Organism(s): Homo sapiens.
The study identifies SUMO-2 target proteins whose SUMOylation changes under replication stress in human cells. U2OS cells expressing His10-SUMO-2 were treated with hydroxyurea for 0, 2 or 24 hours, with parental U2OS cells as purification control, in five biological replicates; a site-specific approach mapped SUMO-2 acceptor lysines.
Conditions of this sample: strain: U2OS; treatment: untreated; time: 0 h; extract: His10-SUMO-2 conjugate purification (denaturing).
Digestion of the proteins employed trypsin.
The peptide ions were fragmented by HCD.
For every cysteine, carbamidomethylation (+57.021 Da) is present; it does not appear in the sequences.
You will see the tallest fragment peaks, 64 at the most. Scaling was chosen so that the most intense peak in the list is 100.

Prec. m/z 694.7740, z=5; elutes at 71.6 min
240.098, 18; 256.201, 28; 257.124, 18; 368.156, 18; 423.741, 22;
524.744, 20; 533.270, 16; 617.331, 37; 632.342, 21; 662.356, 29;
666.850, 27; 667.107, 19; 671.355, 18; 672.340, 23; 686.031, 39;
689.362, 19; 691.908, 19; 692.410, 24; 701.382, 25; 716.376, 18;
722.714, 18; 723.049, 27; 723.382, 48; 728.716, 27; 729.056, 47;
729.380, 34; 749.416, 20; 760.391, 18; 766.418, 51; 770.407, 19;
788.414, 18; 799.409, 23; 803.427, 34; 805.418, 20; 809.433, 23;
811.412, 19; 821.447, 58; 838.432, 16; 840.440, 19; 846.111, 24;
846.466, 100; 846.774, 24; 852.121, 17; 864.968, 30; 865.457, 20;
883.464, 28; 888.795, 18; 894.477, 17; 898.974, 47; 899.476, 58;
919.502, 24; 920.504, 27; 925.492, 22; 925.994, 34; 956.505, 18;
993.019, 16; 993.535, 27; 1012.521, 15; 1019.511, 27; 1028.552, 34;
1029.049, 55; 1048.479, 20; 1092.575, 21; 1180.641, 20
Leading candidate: FANSLVGVQQQLQAFNTYRTVEKPPKFTEK as its M+1 isotope (0.90)
Modifications: none
Calculated mass: 3467.8201 Da
Matched intensity: 41%
Bonds covered: 11 of 29
Precursor neutral mass: 3468.834 Da (M+1 peak)
Labelled peaks:
m/z 749.42: y6+
m/z 846.47: y7+
m/z 423.74: y7++
m/z 919.50: y15++
m/z 993.02: y16++
m/z 662.36: y16+++
m/z 1028.55: y17++
m/z 686.03: y17+++
m/z 1092.58: y18++
m/z 728.72: y18+++
m/z 766.42: y19+++
m/z 894.48: y22+++
m/z 533.27: b5+
m/z 632.34: b6+
m/z 689.36: b7+
m/z 803.43: y13-NH3++
m/z 671.36: b7-H2O+
m/z 672.34: b7-NH3+
m/z 770.41: b8-H2O+
m/z 899.48: b9-NH3+
m/z 729.06: y18+++ isotope
m/z 1029.05: y17++ isotope